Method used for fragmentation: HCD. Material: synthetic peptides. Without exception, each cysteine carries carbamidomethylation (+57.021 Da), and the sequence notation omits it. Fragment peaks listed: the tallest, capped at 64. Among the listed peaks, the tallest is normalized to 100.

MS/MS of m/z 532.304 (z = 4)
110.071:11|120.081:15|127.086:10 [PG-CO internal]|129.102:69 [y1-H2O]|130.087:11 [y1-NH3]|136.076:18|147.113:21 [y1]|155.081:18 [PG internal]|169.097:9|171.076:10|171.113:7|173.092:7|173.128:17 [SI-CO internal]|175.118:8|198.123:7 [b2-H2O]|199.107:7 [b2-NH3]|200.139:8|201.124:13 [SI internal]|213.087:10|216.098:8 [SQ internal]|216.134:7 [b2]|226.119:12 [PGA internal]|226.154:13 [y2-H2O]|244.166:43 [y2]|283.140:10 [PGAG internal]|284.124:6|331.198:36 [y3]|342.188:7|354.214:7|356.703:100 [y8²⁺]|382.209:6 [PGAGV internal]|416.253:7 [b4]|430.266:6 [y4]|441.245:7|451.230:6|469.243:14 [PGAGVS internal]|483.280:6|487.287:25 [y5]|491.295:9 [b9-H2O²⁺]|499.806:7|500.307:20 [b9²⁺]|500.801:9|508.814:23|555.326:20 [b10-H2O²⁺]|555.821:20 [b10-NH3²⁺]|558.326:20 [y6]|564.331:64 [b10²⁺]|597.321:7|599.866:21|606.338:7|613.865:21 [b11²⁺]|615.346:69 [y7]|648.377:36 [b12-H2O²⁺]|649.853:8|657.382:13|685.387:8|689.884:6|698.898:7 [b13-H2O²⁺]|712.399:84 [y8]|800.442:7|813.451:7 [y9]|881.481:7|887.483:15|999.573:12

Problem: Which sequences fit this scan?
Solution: KSISIQRVSQVSTPGAGVSPK
Estimated probability: 0.99